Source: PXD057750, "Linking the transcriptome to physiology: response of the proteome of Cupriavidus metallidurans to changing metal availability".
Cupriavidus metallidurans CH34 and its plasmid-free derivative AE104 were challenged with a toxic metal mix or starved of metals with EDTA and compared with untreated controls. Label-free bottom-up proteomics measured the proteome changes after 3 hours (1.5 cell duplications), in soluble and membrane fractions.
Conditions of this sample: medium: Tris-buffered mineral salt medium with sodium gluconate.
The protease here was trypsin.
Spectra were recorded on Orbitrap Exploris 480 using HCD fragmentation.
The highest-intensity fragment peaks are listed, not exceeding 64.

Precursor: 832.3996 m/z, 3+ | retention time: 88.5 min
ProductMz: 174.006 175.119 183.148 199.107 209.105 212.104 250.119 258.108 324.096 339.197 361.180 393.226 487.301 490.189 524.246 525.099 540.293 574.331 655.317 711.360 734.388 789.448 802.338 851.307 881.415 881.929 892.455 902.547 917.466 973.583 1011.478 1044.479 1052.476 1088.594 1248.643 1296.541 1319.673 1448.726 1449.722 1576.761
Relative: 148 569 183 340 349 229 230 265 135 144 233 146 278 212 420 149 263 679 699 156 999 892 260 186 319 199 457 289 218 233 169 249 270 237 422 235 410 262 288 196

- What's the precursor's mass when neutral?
  The m/z less the proton mass (1.00728), all multiplied by 3, is 2494.177 Da.

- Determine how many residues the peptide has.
  24 residues long.

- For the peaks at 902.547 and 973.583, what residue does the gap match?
  Measured gap 71.036 versus residue mass 71.037: a match to alanine (A).

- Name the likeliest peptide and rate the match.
  TPNYDAASVQEAC(+57.02)DAISKSGLAAR (secure, 99%)

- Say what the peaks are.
  175.119 (y1) | 199.107 (b2) | 212.104 (int PN) | 258.108 (int QE) | 487.301 (y5) | 574.331 (y6) | 789.448 (y8) | 802.338 (b8-H2O) | 881.929 (y17^2+) | 902.547 (y9) | 917.466 (y18^2+) | 973.583 (y10) | 1088.594 (y11) | 1248.643 (y12) | 1319.673 (y13) | 1448.726 (y14) | 1449.722 (y14 isotope) | 1576.761 (y15)

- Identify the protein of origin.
  Phospho-2-dehydro-3-deoxyheptonate aldolase (aroG, Q1LPQ1), residues 238 to 261.

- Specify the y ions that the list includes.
  y1, y5, y6, y8, y9, y10, y11, y12, y13, y14, y15, y17 and y18.

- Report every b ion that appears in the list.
  b2.

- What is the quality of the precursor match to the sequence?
  Calculated m/z 832.3992 implies an error of +0.5 ppm.